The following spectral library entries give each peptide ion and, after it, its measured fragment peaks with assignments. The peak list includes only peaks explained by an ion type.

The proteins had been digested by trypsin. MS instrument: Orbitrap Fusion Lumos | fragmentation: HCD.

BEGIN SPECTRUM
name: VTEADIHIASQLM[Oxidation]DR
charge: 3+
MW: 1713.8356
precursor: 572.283
m/z  Relative  assignment
173.13  44  a2
175.12  29  y1
201.12  24  b2
251.15  26  internal IH
417.16  11  internal TEAD
511.77  14  y9-CH4SO++
512.27  15  y9-CH4SO++ 13C
543.77  36  y9++
600.31  23  y10++
661.34  13  y12-CH4SO++
693.34  23  y12++
701.35  18  y6-CH4SO
725.87  13  y13-CH4SO++
757.86  27  y13++
765.35  26  y6
772.39  58  y7-CH4SO
776.39  21  y14-CH4SO++
776.89  22  y14-CH4SO++ 13C
808.38  47  y14++
836.39  100  y7
885.47  49  y8-CH4SO
949.47  61  y8
1022.53  28  y9-CH4SO
1086.53  27  y9
END SPECTRUM
Certainty: firm

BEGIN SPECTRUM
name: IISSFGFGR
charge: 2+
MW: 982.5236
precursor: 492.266
m/z  Relative  assignment
120.08  2  F immonium
175.12  3  y1
199.18  39  a2
201.12  1  internal IS
215.11  1  y2-NH3
227.17  9  b2
314.21  1  b3
362.18  2  y3-NH3
379.16  1  internal SSFG
379.21  1  y3
419.20  2  y4-NH3
436.23  8  y4
566.27  1  y5-NH3
583.30  7  y5
670.33  11  y6
739.35  3  y7-H2O
757.36  100  y7
852.43  2  y8-H2O
870.44  13  y8
END SPECTRUM
Certainty: firm

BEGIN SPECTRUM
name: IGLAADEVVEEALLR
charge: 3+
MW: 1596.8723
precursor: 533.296
m/z  Relative  assignment
175.12  20  y1
271.18  12  y2-NH3
288.20  26  y2
401.29  19  y3
472.32  45  y4
601.36  65  y5
670.33  28  b7
730.41  100  y6
829.47  46  y7
END SPECTRUM
Certainty: firm